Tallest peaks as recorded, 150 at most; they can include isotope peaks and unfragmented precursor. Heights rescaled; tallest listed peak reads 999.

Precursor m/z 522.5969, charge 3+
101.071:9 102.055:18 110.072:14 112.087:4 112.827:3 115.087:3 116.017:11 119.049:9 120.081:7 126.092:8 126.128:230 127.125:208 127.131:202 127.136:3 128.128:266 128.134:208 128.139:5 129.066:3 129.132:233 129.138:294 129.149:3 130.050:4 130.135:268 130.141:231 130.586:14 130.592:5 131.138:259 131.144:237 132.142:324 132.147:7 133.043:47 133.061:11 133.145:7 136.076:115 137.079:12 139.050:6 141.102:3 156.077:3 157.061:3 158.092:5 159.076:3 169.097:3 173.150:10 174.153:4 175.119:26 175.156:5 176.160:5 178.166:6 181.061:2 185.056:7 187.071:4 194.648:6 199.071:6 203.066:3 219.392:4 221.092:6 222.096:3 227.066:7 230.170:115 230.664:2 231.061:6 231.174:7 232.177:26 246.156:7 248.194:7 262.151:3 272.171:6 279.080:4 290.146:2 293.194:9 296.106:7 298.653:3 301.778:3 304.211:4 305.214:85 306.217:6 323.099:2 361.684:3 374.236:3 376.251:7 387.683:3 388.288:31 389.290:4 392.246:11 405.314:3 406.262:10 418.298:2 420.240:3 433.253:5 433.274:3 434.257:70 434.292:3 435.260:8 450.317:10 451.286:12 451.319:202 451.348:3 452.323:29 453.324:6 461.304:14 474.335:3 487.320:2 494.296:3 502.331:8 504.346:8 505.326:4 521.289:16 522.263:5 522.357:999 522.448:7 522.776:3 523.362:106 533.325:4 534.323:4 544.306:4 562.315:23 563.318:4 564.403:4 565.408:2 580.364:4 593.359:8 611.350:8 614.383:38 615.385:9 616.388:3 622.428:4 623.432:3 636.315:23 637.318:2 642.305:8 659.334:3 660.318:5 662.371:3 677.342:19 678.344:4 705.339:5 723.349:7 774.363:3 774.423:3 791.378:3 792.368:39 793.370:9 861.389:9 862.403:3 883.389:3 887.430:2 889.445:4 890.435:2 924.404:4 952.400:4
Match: (+304.21)-EQDDC(+57.02)YK(+304.21) (0.99)
PTMs: a TMTpro tag on the N-terminus, carbamidomethylation on C5 and a TMTpro tag on K7
Formula: C54[13C]14H106N12[15N]4O23S
Calculated mass: 1564.7689 Da
Error: +0.0 ppm
Matched intensity: 68%
Neutral mass: 1564.769 Da
Peak assignments: y1 +K(+304.21) 451.319 | y2 +Y 614.383 | y4 +DC(+57.02) 889.445 | b1 +(+304.21)-E 434.257 | b2 +Q 562.315 | b3 +D 677.342 | b4 +D 792.368 | b5 +C(+57.02) 952.400 | y1-NH3 434.292 | b2-H2O 544.306 | b3-H2O 659.334 | b3-NH3 660.318 | b4-H2O 774.363 | a1 406.262 | a2 534.323 | a5 924.404 | internal DD-CO 203.066 | internal DD 231.061 | imm Q 101.071 | imm E 102.055 | imm C(cam) 133.043 | imm Y 136.076 | tag ion 305.214 | reporter 126.128 | reporter 127.125 | reporter 127.131 | reporter 127.136 | reporter 128.128 | reporter 128.134 | reporter 128.139 | reporter 129.132 | reporter 129.138 | reporter 130.135 | reporter 130.141 | reporter 131.138 | reporter 131.144 | reporter 132.142 | reporter 132.147 | reporter 133.145 | imm Y M+1 137.079 | tag ion M+1 306.217 | b1 M+1 435.260 | y1 M+1 452.323 | y1 M+2 453.324 | b2 M+1 563.318 | y2 M+1 615.385 | y2 M+2 616.388 | b3 M+1 678.344 | b4 M+1 793.370

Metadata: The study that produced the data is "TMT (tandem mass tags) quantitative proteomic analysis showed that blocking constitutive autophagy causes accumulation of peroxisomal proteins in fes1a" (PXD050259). The sample was obtained from Arabidopsis thaliana. Recorded for this sample: material: seedlings; medium: MS solid medium. Protease: trypsin. How were the spectra acquired? On Q Exactive HF, using HCD.